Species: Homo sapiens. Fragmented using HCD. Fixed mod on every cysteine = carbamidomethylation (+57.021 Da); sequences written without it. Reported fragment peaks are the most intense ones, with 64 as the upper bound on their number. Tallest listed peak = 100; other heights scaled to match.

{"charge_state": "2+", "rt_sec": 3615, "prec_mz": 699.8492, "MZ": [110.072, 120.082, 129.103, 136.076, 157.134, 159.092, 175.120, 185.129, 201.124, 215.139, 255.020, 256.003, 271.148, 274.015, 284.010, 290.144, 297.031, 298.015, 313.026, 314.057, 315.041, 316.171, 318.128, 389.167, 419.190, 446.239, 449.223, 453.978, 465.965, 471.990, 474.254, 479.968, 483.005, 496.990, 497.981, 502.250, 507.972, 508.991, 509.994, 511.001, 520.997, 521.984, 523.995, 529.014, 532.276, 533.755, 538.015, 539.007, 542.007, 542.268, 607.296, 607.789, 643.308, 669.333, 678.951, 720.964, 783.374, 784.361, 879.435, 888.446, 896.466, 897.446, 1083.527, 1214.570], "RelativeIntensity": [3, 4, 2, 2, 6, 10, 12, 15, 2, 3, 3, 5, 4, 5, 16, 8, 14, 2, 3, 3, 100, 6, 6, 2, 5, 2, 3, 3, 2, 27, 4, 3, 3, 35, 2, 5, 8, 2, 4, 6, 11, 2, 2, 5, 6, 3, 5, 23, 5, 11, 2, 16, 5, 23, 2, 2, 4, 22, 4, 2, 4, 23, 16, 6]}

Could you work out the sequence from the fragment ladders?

Precursor (2+) at m/z 699.8492: neutral mass 1397.684 Da.

y series, C-terminal residue first, counted from water plus a proton (19.018):
y1 175.120: +156.102 = R
y2 290.144: +115.024 = D
y3 419.190: +129.046 = E
y4 532.276: +113.086 = L/I
y5 669.333: +137.057 = H
y6 784.361: +115.028 = maybe D
y7 897.446: +113.085 = L/I
y8 1083.527: +186.081 = W
y9 1214.570: +131.043 = M
Difference between MH+ and the last y ion: 184.12 = maybe A + L/I; order not shown

The b ions, taken from the N-terminus, build up from a proton (1.007):
b2 185.129: +184.122 = maybe A + L/I; order not shown
b3 316.171: +131.042 = M
b4 502.250: +186.079 = W

Partial sequence: [gap 184.122]MWL[gap 115.028]HLEDR. L is written for L/I.

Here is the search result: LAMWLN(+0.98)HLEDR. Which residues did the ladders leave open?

184.122 Da is LA, whose residues add up to 184.121.
115.028 Da is N(+0.98), whose residues add up to 115.027.
The whole peptide comes to 1397.676 Da, against 1397.684 measured.

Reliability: 99%
Interpreted peaks:
* 110.07 = H immonium
* 157.13 = a2
* 159.09 = W immonium
* 175.12 = y1
* 185.13 = b2
* 290.14 = y2
* 316.17 = b3
* 389.17 = internal AMW
* 419.19 = y3
* 449.22 = y7^2+
* 474.25 = a4
* 502.25 = b4
* 532.28 = y4
* 533.76 = y8-NH3^2+
* 542.27 = y8^2+
* 607.79 = y9^2+
* 643.31 = y10^2+
* 669.33 = y5
* 784.36 = y6
* 879.44 = y7-H2O
* 897.45 = y7
* 1083.53 = y8
* 1214.57 = y9